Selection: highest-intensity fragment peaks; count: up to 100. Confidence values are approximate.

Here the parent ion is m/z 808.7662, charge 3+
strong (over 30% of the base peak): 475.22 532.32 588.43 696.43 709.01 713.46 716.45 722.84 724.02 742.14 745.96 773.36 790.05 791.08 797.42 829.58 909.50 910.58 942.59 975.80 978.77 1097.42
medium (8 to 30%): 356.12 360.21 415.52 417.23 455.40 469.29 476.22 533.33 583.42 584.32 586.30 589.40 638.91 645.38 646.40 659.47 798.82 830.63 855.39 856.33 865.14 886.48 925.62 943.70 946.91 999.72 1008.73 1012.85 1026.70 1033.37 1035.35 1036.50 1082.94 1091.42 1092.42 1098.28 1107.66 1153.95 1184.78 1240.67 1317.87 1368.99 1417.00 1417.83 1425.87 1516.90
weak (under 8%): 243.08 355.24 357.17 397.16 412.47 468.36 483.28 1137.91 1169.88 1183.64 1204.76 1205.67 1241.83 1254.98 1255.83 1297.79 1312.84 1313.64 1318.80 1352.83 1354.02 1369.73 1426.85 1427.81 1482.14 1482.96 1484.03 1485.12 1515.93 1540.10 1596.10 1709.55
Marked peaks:
y3 +NAR 360.21
y4 +D 475.22
y5 +I 588.43
y6 +Q 716.45
y7 +L 829.58
y7(2+) 415.52
y8 +L 942.59
y10 +NI 1169.88
y11 +A 1240.67
y15(2+) 865.14
y17(2+) +NL 978.77
y18(2+) +L 1035.35
b2 +NQ 243.08
b3 +I 356.12
b4 +L 469.29
b5 +N 583.42
b6 +L 696.43
b7 +T 797.42
b10 +TD[+57.0215]N 1184.78
b11 +A 1255.83
b12 +N 1369.73
b13 +I 1482.96
b13(2+) 742.14
b14 +L 1596.10
b14(2+) 798.82
b15(2+) +L 855.39
b17(2+) +QI 975.80
b18(2+) +D 1033.37
y8-17 925.62
b3 isotope 357.17
y4 isotope 476.22
y5 isotope 589.40
y7 isotope 830.63
y8 isotope 943.70
y11 isotope 1241.83
b13 isotope 1484.03
Best hit: NQILNLTTD[+57.0215]NANILLQIDNAR
Confidence: medium, 70%
Also possible: anything else, very low, 30%
Observed mass: 2423.277 Da

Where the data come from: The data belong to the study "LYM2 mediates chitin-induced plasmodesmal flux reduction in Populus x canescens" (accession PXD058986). Sample: Populus tremula x Populus alba. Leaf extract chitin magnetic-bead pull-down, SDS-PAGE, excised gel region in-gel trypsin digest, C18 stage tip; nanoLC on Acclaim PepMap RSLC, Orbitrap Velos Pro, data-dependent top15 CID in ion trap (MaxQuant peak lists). Sample conditions: strain: INRA 717-1B4; material: leaf; extract: chitin bead affinity pull-down, SDS-PAGE gel slice in-gel tryptic digest. The digest was prepared with trypsin. MS used: LTQ Orbitrap Velos. Fragment tolerance: 0.5 m/z.